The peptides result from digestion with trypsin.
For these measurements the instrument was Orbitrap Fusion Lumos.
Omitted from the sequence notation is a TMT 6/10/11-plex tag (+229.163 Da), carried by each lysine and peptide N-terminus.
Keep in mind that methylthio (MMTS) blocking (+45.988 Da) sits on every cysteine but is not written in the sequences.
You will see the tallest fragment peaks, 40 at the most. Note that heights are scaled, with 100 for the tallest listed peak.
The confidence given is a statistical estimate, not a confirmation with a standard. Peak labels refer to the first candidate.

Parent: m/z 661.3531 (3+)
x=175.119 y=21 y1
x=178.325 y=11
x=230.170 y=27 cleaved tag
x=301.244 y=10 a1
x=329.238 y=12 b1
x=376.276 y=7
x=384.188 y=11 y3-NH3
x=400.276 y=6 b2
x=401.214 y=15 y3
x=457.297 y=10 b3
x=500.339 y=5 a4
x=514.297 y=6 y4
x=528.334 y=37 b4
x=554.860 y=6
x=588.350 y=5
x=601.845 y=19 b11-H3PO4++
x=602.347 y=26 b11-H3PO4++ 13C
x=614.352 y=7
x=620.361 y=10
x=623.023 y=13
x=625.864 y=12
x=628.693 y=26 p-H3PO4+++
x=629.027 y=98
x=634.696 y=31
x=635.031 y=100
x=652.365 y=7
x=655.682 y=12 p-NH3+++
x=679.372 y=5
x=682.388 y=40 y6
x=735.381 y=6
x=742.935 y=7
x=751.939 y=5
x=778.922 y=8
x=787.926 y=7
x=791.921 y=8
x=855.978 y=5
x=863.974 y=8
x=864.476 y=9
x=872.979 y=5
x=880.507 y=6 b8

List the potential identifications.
{"VAGAPPGTPRS(ph)PALPER": 0.98}

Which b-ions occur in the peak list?
b1, b2, b3, b4 and b8.

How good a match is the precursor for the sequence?
The calculated m/z is 661.3522, so the error is +1.3 ppm.

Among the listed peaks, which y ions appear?
y1, y3, y4 and y6.